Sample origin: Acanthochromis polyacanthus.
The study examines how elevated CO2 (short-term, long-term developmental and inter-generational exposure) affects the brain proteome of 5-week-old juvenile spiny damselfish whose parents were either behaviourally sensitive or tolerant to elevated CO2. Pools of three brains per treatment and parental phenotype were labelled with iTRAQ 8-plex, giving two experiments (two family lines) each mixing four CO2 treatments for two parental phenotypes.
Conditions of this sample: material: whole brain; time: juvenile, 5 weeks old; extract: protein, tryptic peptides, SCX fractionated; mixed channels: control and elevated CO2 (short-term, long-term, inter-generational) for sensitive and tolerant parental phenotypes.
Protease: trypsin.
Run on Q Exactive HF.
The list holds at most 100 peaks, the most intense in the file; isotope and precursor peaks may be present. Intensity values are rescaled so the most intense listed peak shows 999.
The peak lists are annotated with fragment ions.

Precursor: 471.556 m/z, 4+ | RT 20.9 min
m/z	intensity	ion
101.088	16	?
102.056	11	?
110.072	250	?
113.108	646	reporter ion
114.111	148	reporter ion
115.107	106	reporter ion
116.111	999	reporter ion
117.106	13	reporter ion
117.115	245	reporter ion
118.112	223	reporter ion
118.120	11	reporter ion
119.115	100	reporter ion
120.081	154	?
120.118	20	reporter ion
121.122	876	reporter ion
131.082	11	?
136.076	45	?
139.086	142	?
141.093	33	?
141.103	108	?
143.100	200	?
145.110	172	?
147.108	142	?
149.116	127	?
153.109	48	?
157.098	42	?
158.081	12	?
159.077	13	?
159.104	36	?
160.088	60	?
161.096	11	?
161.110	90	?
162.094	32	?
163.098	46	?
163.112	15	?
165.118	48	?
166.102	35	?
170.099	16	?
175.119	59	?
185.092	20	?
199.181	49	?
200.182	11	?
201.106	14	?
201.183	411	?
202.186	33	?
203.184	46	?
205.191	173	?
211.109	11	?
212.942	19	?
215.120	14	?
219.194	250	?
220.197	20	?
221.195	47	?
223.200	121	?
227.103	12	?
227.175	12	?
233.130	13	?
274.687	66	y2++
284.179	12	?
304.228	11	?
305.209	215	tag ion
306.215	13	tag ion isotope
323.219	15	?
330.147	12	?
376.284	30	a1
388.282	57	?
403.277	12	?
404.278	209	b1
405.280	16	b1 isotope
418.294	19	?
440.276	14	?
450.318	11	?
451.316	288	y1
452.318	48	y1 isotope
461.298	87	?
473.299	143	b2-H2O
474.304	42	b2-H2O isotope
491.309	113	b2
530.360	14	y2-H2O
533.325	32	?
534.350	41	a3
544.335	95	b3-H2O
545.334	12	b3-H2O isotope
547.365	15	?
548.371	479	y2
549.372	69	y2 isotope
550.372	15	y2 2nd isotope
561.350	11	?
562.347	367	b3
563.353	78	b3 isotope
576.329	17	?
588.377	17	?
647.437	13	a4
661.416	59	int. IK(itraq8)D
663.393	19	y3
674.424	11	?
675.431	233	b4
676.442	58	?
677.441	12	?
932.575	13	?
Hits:
- (itraq8)-VSALIK(itraq8)DPK(itraq8), probability 0.99
Chemical formula: C65[13C]21H151N20[15N]3O22
Explained intensity: 62%
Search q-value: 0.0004
Order not fixed by the main ion series: I5-K6